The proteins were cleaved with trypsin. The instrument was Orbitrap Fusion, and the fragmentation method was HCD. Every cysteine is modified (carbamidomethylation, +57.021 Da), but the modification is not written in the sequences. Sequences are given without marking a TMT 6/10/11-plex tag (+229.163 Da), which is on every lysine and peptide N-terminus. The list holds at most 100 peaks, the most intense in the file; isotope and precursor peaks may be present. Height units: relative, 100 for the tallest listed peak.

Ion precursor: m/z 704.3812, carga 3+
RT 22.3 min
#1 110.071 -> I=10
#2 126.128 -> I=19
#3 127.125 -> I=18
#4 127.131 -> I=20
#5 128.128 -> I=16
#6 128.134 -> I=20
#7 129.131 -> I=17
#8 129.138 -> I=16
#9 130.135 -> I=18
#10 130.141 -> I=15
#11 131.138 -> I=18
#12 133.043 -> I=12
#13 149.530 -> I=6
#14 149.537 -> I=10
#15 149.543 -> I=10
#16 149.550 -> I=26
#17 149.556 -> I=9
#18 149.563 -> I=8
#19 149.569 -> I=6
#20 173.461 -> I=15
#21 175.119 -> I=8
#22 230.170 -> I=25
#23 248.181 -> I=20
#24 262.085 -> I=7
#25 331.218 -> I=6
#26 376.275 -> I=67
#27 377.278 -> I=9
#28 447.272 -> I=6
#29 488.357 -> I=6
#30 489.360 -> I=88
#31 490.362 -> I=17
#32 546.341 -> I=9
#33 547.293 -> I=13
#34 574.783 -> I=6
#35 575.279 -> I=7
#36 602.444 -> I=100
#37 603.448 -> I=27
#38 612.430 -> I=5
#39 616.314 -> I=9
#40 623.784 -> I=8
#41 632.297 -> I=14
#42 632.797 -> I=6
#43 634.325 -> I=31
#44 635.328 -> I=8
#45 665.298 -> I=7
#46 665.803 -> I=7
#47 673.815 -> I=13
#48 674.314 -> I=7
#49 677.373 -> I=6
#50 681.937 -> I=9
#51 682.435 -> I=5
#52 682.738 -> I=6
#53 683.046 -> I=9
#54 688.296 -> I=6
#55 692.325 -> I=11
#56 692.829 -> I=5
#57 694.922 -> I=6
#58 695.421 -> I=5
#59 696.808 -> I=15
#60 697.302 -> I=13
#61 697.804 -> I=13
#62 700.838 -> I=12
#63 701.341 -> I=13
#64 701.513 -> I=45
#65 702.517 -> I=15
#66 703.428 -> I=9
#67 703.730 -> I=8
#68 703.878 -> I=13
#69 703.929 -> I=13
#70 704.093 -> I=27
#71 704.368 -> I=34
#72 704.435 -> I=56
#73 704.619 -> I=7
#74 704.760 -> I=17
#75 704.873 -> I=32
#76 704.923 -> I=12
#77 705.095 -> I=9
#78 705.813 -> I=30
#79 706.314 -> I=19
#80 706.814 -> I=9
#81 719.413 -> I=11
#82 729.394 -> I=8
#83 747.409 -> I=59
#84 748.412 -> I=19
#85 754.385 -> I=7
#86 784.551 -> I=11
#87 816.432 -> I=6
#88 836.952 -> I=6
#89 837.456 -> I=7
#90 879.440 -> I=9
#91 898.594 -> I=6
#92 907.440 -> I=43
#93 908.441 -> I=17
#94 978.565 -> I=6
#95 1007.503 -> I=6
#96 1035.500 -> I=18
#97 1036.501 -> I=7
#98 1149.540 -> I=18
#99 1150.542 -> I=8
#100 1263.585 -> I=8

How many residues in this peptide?
A total of 14 residues.

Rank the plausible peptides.
TSESLCQNNM[+15.9949]VILK
P(correct): 99%

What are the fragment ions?
126.128 tag reporter, 127.125 tag reporter, 127.131 tag reporter, 128.128 tag reporter, 128.134 tag reporter, 129.131 tag reporter, 129.138 tag reporter, 130.135 tag reporter, 130.141 tag reporter, 131.138 tag reporter, 133.043 Imm-C(cam), 230.170 tag ion, 262.085 internal NM[+15.9949], 331.218 b1, 376.275 y1, 377.278 y1 isotope, 489.360 y2, 490.362 y2 isotope, 547.293 b3, 602.444 y3, 603.448 y3 isotope, 616.314 b4-H2O, 634.325 b4, 635.328 b4 isotope, 683.046 precursor-CH4SO+++, 701.513 y4, 702.517 y4 isotope, 719.413 a5, 729.394 b5-H2O, 747.409 b5, 748.412 b5 isotope, 784.551 y5-CH4SO, 879.440 a6, 898.594 y6-CH4SO, 907.440 b6, 908.441 b6 isotope, 1007.503 a7, 1035.500 b7, 1036.501 b7 isotope, 1149.540 b8, 1150.542 b8 isotope, 1263.585 b9